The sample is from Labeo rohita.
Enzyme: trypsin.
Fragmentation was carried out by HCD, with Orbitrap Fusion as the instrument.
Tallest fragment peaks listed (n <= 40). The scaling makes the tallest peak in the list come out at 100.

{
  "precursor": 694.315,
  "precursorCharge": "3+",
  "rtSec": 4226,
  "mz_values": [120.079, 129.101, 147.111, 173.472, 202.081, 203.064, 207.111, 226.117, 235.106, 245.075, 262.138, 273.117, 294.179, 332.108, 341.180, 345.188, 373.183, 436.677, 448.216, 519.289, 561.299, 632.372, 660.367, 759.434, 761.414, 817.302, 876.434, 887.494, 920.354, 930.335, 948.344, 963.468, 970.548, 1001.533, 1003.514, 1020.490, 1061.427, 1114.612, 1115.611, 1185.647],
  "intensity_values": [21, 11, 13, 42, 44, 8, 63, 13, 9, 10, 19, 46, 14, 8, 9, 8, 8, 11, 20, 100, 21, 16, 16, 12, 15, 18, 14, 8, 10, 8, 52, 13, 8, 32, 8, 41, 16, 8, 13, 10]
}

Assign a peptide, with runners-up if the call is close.
SFDADHSGMIGSDELPGAFK
ID confidence: high, 99%

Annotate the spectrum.
519.29: y5, 207.11: a2, 948.34: b9, 1020.49: y10, 120.08: imm F, 817.30: b8, 632.37: y6, 1061.43: b10, 761.41: y7, 876.43: y8, 294.18: y2, 226.12: internal PGA, 147.11: y1, 963.47: y9, 129.10: y1-H2O, 245.08: internal DE, 920.35: a9, 235.11: b2, 203.06: internal SD, 373.18: internal PGAF, 332.11: internal SDE, 930.34: b9-H2O
Probable second peptide in the scan: SNALNQVVLWDK (2+, m/z 693.87): 202.08: b2, 262.14: y2, 273.12: b3, 448.22: y3, 561.30: y4, 660.37: y5, 759.43: y6, 887.49: y7, 1001.53: y8, 1114.61: y9, 1185.65: y10